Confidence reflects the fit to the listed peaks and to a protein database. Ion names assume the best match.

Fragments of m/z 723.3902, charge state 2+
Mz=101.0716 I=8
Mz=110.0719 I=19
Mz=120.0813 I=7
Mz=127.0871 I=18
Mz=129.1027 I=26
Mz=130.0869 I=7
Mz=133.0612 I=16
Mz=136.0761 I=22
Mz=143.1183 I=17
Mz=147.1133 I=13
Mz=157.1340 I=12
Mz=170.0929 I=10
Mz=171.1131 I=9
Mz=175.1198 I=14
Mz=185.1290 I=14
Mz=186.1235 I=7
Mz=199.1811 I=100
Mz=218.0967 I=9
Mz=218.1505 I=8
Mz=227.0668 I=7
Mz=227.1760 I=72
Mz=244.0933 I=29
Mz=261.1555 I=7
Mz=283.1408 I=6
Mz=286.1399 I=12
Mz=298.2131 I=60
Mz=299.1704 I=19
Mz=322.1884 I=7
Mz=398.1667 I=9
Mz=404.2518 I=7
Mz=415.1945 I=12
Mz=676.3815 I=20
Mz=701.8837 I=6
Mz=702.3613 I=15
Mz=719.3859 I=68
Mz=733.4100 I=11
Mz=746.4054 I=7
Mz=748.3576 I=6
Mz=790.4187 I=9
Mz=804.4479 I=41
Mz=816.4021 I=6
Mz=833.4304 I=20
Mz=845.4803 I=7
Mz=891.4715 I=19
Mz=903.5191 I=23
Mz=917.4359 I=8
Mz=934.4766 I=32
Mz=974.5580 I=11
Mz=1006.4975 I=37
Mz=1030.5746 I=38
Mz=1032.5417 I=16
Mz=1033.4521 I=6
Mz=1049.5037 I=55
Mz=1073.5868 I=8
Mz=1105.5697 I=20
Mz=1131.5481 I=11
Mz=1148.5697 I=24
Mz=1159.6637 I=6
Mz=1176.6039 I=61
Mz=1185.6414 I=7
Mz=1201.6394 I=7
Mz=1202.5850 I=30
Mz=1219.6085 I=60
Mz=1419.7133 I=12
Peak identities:
| m/z | ion |
|---|---|
| 175.1198 | y(1) +R |
| 322.1884 | y(2) +F |
| 719.3859 | y(5) +PEK[Carbamyl] |
| 833.4304 | y(6) +N |
| 934.4766 | y(7) +T |
| 1049.5037 | y(8) +D |
| 1148.5697 | y(9) +V |
| 1219.6085 | y(10) +A |
| 227.1760 | b(2) +II |
| 298.2131 | b(3) +A |
| 702.3613 | y(5)-NH3 |
| 816.4021 | y(6)-NH3 |
| 1131.5481 | y(9)-NH3 |
| 1202.5850 | y(10)-NH3 |
| 199.1811 | a(2) |
| 143.1183 | internal AV-CO |
| 157.1340 | internal IA-CO |
| 171.1131 | internal AV |
| 185.1290 | internal IA |
| 286.1399 | internal AVD |
| 120.0813 | imm. F |
What it could be:
* IIAVDTNPEK[Carbamyl]FR | very likely
Elemental formula: C64H104N18O20
Theoretical neutral mass: 1444.7674 Da
Mass error: -1.1 ppm
Explained intensity: 50%
Backbone bonds with an ion: 8 of 11
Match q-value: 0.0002
Observed mass: 1444.766 Da

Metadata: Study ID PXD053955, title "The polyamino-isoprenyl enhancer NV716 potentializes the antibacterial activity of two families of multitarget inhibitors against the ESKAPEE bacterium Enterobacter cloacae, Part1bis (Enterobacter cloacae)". The biological material was derived from Enterobacter cloacae. The digestion used trypsin. Instrument = Q Exactive Plus. Where isotope peaks gave a fragment's charge, it was converted to its singly charged m/z.